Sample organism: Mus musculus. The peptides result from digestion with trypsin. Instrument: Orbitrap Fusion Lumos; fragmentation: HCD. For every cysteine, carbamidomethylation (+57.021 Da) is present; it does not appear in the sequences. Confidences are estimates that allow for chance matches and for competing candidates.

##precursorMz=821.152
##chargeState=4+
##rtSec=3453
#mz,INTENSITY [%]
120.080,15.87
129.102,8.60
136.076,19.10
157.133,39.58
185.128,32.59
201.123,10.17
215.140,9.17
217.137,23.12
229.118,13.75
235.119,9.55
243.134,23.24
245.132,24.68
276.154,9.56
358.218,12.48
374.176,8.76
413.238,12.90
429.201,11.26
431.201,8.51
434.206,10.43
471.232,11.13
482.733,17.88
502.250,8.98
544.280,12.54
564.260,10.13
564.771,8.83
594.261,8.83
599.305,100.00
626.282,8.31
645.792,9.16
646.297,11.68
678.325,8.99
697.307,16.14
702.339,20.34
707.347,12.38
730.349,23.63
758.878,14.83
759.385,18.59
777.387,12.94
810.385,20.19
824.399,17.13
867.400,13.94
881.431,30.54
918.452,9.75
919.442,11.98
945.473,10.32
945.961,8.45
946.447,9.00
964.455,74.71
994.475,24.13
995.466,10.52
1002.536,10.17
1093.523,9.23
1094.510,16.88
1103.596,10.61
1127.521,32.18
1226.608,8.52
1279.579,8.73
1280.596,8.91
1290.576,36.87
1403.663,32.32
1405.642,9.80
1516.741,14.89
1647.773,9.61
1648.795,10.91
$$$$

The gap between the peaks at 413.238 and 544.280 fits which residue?
Peak-to-peak difference 131.042; matches methionine (M), residue mass 131.040.

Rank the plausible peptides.
AIIDMYTEGVADLEIMILYYPHMPPEEK
Confidence: very strong
Alternative assignments: none in contention

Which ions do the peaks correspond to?
129.102 y1-H2O; 136.076 immonium Y; 157.133 a2; 185.128 b2; 201.123 internal-ID-CO; 215.140 internal-LE-CO; 217.137 internal-IM-CO; 229.118 internal-ID; 235.119 internal-PH; 243.134 internal-LE; 245.132 internal-IM; 276.154 y2; 358.218 internal-IMI; 374.176 internal-EIM; 413.238 b4; 429.201 internal-ADLE; 434.206 y7++; 482.733 y8++; 502.250 y4; 544.280 b5; 564.260 y9++; 599.305 y5; 645.792 y10++; 646.297 y10++ iso1; 702.339 y11++; 707.347 b6; 730.349 y6; 758.878 y12++; 759.385 y12++ iso1; 824.399 y13++; 867.400 y7; 945.473 y15++; 946.447 y8-H2O; 964.455 y8; 995.466 y25+++; 1093.523 b10; 1127.521 y9; 1279.579 b12; 1290.576 y10; 1403.663 y11; 1516.741 y12; 1647.773 y13

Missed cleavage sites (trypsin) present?
Zero.

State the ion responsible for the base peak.
m/z 599.305 is due to y5, that is, the last 5 residues (PPEEK), charge 1+.

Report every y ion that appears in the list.
y2, y4, y5, y6, y7, y8, y9, y10, y11, y12, y13, y15 and y25.

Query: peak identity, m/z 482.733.
The peak at m/z 482.733 is assigned to y8++, which represents the last 8 residues (PHMPPEEK), charge 2+.